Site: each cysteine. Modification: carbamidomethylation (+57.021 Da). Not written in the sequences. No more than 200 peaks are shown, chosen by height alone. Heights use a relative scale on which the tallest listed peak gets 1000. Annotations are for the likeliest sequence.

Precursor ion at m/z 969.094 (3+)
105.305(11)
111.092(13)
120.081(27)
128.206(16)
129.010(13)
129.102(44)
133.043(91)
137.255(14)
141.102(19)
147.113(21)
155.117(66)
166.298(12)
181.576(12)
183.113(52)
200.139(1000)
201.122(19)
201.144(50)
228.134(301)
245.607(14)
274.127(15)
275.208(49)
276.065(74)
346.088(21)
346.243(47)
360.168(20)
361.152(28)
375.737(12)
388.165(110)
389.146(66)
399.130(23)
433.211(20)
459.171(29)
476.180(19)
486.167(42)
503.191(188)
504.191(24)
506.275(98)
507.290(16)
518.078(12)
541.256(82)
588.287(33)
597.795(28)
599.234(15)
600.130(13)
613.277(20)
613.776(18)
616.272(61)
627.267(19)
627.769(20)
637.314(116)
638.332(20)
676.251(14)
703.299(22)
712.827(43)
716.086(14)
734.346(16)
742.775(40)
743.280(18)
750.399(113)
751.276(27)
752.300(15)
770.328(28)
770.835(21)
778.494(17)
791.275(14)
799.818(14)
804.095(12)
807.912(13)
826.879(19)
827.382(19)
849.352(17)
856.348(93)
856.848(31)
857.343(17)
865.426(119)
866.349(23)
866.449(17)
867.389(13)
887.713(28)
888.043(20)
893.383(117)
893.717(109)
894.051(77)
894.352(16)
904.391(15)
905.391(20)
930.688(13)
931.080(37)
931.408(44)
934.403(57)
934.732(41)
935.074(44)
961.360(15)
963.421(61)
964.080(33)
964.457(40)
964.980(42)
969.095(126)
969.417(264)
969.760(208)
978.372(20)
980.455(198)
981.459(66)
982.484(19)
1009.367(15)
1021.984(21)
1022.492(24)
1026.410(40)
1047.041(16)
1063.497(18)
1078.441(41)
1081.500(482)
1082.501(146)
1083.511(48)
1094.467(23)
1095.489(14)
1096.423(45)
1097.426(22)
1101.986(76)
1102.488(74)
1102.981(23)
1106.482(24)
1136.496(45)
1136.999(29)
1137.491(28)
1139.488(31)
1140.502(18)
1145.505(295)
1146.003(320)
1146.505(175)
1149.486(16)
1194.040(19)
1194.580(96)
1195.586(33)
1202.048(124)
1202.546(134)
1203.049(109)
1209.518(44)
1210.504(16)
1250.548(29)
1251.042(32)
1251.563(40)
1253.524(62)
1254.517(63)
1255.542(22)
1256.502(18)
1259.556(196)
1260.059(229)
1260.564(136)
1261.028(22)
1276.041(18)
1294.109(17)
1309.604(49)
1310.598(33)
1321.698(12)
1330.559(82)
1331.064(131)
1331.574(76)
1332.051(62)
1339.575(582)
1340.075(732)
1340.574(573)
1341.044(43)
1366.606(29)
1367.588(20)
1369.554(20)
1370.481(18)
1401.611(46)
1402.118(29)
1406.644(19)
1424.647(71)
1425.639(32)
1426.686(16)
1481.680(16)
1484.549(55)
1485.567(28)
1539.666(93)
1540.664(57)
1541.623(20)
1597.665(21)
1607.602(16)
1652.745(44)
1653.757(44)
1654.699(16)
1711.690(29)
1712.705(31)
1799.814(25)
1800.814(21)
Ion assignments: [(147.113, "y1"), (275.208, "y2"), (346.243, "y3"), (506.275, "y4"), (637.314, "y5"), (750.399, "y6"), (865.426, "y7"), (433.211, "y7^2"), (980.455, "y8"), (1081.500, "y9"), (541.256, "y9^2"), (1194.580, "y10"), (597.795, "y10^2"), (1309.604, "y11"), (1424.647, "y12"), (712.827, "y12^2"), (1539.666, "y13"), (770.328, "y13^2"), (1652.745, "y14"), (826.879, "y14^2"), (1799.814, "y15"), (964.457, "y16^2"), (1021.984, "y17^2"), (1101.986, "y18^2"), (1145.505, "y19^2"), (1202.048, "y20^2"), (1259.556, "y21^2"), (1339.575, "y22^2"), (893.383, "y22^3"), (931.080, "y23^3"), (228.134, "b2"), (388.165, "b3"), (503.191, "b4"), (616.272, "b5"), (703.299, "b6"), (978.372, "b8"), (1253.524, "b10"), (627.267, "b10^2"), (1366.606, "b11"), (1711.690, "b14"), (856.348, "b14^2"), (963.421, "b16^2"), (1078.441, "b18^2"), (129.102, "y1-H2O"), (1063.497, "y9-H2O"), (1406.644, "y12-H2O"), (1136.496, "y19-H2O^2"), (1250.548, "y21-H2O^2"), (1330.559, "y22-H2O^2"), (486.167, "b4-NH3"), (200.139, "a2"), (360.168, "a3"), (969.095, "parent^3"), (183.113, "internal IS-H2O"), (201.122, "internal IS"), (276.065, "internal CD"), (346.088, "internal DDD"), (361.152, "internal ISC"), (389.146, "internal ICD"), (459.171, "internal LDDD"), (476.180, "internal CDIS"), (120.081, "immonium F"), (133.043, "immonium C(cam)"), (201.144, "a2 M+1"), (504.191, "b4 M+1"), (627.769, "b10^2 M+1"), (770.835, "y13^2 M+1"), (827.382, "y14^2 M+1"), (856.848, "b14^2 M+1"), (857.343, "b14^2 M+2"), (893.717, "y22^3 M+1"), (894.051, "y22^3 M+2"), (931.408, "y23^3 M+1"), (981.459, "y8 M+1"), (1022.492, "y17^2 M+1"), (1082.501, "y9 M+1"), (1083.511, "y9 M+2"), (1102.488, "y18^2 M+1"), (1102.981, "y18^2 M+2"), (1136.999, "y19-H2O^2 M+1"), (1146.003, "y19^2 M+1"), (1146.505, "y19^2 M+2"), (1195.586, "y10 M+1"), (1202.546, "y20^2 M+1"), (1203.049, "y20^2 M+2"), (1251.042, "y21-H2O^2 M+1"), (1254.517, "b10 M+1"), (1260.059, "y21^2 M+1"), (1260.564, "y21^2 M+2"), (1310.598, "y11 M+1"), (1331.064, "y22-H2O^2 M+1"), (1331.574, "y22-H2O^2 M+2"), (1340.075, "y22^2 M+1"), (1340.574, "y22^2 M+2"), (1425.639, "y12 M+1"), (1540.664, "y13 M+1"), (1653.757, "y14 M+1"), (1712.705, "b14 M+1"), (1800.814, "y15 M+1")]
Candidates:
- NICDISCDKFLDDDITDDIMCAKK (secure, 99%)
Elemental formula: C119H193N31O45S4; Monoisotopic mass: 2904.2650 Da; Matched intensity: 80%; Bond coverage: 23 of 23; From protein: Alpha-lactalbumin (LALBA, P00709); Protein positions: 90-113; Protein's organism: Homo sapiens; Precursor neutral mass: 2904.260 Da

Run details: Origin (species): Homo sapiens. Protease for the digest: trypsin. Fragmented using HCD.